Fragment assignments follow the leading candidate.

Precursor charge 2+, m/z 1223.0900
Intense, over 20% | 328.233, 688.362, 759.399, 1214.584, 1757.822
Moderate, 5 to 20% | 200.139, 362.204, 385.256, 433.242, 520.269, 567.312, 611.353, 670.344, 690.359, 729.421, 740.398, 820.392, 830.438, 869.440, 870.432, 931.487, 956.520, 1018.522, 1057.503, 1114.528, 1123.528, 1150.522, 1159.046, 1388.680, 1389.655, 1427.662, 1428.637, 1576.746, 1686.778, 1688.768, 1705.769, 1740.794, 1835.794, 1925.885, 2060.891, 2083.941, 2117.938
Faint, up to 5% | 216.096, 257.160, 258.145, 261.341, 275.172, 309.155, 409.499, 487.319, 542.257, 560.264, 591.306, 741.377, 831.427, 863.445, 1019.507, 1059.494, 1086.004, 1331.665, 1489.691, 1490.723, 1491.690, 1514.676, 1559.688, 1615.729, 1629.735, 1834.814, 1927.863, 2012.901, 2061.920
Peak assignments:
- 200.139: b2
- 216.096: internal SQ
- 257.160: y2-H2O
- 258.145: y2-NH3
- 275.172: y2
- 328.233: b3
- 362.204: y3
- 385.256: b4
- 433.242: y4
- 520.269: y5
- 542.257: internal PASASQ
- 591.306: y6
- 611.353: b6
- 670.344: y7-H2O
- 688.362: y7
- 740.398: b7
- 741.377: y8-H2O
- 759.399: y8
- 830.438: y9
- 869.440: b8
- 931.487: y10
- 1018.522: y11
- 1057.503: b10
- 1059.494: y22^2
- 1086.004: b23^2
- 1114.528: b11
- 1123.528: y23^2
- 1150.522: y24-NH3^2
- 1159.046: y24^2
- 1214.584: p-NH3^2
- 1331.665: y14
- 1388.680: y15
- 1427.662: b14
- 1489.691: y16
- 1514.676: b15
- 1559.688: y17-NH3
- 1576.746: y17
- 1615.729: b16
- 1686.778: b17
- 1688.768: y18-NH3
- 1705.769: y18
- 1740.794: b18-NH3
- 1757.822: b18
- 1834.814: y19
- 1925.885: b20
- 2012.901: b21
- 2060.891: y21
- 2083.941: b22
- 2117.938: y22
Best match: KAKGPEEESTGSPESTAAPASASQK - very strong
Mods: none; Formula: C100H165N29O42; Calculated mass: 2444.1667 Da; Explained intensity: 85%; Cleavages seen: 20 of 24; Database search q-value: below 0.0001; Protein match: Kinesin-like protein KIF22 (Kif22, Q3V300); Organism: Mus musculus; Precursor neutral mass: 2444.165 Da; Order not fixed by the main ion series: P5-E6, S12-E14, Q24-K25

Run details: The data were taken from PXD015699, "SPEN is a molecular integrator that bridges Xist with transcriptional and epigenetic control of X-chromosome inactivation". Origin (species): Mus musculus. Recorded for this sample: material: nuclear extract; extract: GFP-trap immunoprecipitate. Protease for the digest: trypsin. Instrument used: Q Exactive HF-X. Fragmentation used: HCD.